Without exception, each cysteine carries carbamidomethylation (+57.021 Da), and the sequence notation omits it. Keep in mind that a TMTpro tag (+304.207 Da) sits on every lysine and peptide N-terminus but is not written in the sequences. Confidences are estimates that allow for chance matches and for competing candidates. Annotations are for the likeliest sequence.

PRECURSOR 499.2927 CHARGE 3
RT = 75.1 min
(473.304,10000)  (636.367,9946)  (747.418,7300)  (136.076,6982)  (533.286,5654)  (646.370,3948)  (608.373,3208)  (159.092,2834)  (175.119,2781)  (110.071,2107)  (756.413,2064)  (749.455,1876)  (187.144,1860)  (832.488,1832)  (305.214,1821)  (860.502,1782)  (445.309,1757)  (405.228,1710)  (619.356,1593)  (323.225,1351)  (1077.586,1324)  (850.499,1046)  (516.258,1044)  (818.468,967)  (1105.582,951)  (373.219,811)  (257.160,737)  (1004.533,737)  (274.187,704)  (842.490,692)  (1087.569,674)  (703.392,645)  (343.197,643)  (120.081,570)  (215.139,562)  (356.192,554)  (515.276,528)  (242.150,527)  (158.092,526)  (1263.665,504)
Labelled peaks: 175.119 y1, 274.187 y2, 405.228 y3, 533.286 y4, 646.370 y5, 747.418 y6, 860.502 y7, 473.304 b2, 636.367 b3, 749.455 b4, 850.499 b5, 158.092 y1-NH3, 257.160 y2-NH3, 515.276 y4-H2O, 516.258 y4-NH3, 842.490 y7-H2O, 1077.586 y9-NH3, 832.488 b5-H2O, 445.309 a2, 608.373 a3, 187.144 internal LT-CO, 215.139 internal LT, 242.150 internal IQ, 343.197 internal TIQ, 136.076 Y immonium, 305.214 whole tag
Peptide call: PAYLTIQMVR - secure, 99%
Formula: C62[13C]7H115N15[15N]2O17S | Calculated monoisotopic mass: 1494.8553 Da | Precursor mass error: +0.6 ppm | Cleavages seen: 8 of 9 | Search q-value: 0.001 | Source protein: Ubiquitin carboxyl-terminal hydrolase (Usp14, Q5U2N2) | Protein positions: 321-330 | Protein's organism: Rattus norvegicus | Order not shown by the fragments: P1-A2

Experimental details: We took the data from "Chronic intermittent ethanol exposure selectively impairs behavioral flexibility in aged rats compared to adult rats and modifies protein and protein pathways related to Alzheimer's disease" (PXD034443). Sample from Rattus norvegicus. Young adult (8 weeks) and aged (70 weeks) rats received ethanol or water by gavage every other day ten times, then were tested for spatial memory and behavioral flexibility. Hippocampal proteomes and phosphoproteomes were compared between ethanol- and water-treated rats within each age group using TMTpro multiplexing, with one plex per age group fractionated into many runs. The sample: material: hippocampus; time: aged (70 weeks old at start); tmt mix: ethanol gavage and water gavage rats; fraction: 18. Peptides were produced with trypsin as the protease. Analysis was carried out on Q Exactive HF.